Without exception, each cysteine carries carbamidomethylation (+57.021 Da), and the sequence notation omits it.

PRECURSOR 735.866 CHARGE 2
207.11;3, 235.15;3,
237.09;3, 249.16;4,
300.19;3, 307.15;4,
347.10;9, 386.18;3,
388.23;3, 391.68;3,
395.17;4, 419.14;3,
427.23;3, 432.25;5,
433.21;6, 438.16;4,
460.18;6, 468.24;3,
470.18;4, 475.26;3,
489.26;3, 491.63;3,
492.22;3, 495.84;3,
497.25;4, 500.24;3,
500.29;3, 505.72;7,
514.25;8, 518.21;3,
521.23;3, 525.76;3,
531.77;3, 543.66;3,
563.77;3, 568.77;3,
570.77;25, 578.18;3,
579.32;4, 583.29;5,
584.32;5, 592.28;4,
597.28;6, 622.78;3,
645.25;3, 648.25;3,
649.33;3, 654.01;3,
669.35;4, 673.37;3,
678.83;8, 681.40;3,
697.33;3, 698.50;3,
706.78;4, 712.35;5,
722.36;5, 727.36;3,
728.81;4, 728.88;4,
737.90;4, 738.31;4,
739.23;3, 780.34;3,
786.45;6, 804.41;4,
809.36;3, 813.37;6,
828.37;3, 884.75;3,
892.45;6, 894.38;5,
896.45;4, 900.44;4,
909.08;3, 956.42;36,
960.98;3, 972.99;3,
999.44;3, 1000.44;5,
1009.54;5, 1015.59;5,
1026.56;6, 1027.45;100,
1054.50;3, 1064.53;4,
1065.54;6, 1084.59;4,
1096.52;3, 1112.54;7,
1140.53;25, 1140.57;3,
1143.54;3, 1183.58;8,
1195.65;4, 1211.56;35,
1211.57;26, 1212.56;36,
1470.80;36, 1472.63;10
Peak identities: no ion series assigned
Plausible peptides: unidentified
Observed mass: 1469.717 Da

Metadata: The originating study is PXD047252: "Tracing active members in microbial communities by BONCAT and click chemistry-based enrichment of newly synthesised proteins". The study's record names Saccharomyces cerevisiae and Escherichia coli str. K-12 substr. W3110. Sample details: extract: newly synthesised protein eluate (amino acid-blocked streptavidin beads). The protein sample was treated with trypsin for digestion. The instrument was Bruker Daltonics timsTOF series.